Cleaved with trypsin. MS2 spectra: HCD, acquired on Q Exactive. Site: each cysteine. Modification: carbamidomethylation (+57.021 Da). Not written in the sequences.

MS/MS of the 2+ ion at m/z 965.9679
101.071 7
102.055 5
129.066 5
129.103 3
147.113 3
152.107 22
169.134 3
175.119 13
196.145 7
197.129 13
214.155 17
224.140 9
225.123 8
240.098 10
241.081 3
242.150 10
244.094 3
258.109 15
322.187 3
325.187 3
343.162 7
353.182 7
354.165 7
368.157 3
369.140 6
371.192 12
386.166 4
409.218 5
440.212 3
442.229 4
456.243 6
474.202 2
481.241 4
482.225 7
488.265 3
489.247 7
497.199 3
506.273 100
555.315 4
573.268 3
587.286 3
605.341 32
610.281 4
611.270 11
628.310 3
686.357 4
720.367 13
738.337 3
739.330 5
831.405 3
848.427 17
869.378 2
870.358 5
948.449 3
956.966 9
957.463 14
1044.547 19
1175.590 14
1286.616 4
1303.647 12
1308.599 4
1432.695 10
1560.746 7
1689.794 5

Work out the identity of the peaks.
y1: 175.119
y2: 322.187
y3: 409.218
y4: 506.273
y5: 605.341
y6: 720.367
y7: 848.427
y8: 1044.547
y9: 1175.590
y10: 1303.647
y11: 1432.695
y12: 1560.746
y13: 1689.794
b2: 242.150
b3: 371.192
y4-H2O: 488.265
y4-NH3: 489.247
y7-NH3: 831.405
y10-NH3: 1286.616
b2-H2O: 224.140
b2-NH3: 225.123
b3-H2O: 353.182
b3-NH3: 354.165
b4-H2O: 481.241
b4-NH3: 482.225
b5-H2O: 610.281
b5-NH3: 611.270
b6-H2O: 738.337
b6-NH3: 739.330
b7-H2O: 869.378
b7-NH3: 870.358
b10-H2O: 1308.599
a1: 101.071
a2: 214.155
precursor-H2O^2+: 956.966
precursor-NH3^2+: 957.463
int VP-CO: 169.134
int VP: 197.129
int EQ-H2O: 240.098
int QD: 244.094
int EQ: 258.109
int K[Crotonyl]Q: 325.187
int QDV: 343.162
int QEQ-H2O: 368.157
int QEQ: 386.166
int K[Crotonyl]QD: 440.212
Imm-E: 102.055

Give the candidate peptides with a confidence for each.
QLEQEQMK[Crotonyl]QDVPSFR
Confidence in the match: good, 90%

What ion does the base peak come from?
The peak at m/z 506.273 is y4: the last 4 residues (PSFR), charge 1+.

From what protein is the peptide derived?
Large ribosomal subunit protein bL19 (rplS, P0A7K8), residues 7 to 21.

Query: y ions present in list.
y1, y2, y3, y4, y5, y6, y7, y8, y9, y10, y11, y12 and y13.

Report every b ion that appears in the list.
b2 and b3.